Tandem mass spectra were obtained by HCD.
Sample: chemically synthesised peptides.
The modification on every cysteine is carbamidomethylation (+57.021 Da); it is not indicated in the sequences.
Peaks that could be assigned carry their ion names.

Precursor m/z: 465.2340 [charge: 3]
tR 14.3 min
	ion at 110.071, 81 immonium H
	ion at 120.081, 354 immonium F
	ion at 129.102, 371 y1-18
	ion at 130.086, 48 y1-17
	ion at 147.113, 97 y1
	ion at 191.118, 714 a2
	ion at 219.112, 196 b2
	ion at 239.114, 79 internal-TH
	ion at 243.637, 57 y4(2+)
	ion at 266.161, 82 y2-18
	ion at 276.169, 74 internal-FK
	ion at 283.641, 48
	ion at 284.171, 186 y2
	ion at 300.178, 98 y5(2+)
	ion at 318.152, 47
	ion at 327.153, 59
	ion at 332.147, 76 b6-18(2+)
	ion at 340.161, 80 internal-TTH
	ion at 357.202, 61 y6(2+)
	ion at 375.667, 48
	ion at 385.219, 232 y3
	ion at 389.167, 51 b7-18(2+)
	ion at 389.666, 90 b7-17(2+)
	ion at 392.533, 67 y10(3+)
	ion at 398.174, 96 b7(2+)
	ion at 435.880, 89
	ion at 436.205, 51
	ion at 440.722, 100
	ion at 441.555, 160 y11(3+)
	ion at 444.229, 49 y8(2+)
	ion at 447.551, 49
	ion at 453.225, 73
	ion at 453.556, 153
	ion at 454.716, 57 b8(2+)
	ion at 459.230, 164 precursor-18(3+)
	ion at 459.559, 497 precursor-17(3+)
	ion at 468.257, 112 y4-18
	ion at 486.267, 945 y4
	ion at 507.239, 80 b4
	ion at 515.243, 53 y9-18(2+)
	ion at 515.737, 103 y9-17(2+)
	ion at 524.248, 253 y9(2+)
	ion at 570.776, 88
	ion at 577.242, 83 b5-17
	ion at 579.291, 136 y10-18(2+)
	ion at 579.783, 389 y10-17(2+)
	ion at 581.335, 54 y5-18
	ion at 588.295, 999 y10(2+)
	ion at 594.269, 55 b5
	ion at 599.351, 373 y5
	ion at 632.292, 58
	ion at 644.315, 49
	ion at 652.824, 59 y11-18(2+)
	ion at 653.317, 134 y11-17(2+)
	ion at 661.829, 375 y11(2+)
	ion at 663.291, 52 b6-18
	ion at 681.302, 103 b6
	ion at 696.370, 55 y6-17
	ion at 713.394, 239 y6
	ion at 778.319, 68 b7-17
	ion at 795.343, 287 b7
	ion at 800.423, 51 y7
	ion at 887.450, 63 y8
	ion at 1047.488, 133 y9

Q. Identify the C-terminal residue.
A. Lysine, K.

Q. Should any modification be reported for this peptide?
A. Nope.

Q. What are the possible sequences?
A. AFKCSSNLTTHK
Match confidence: very high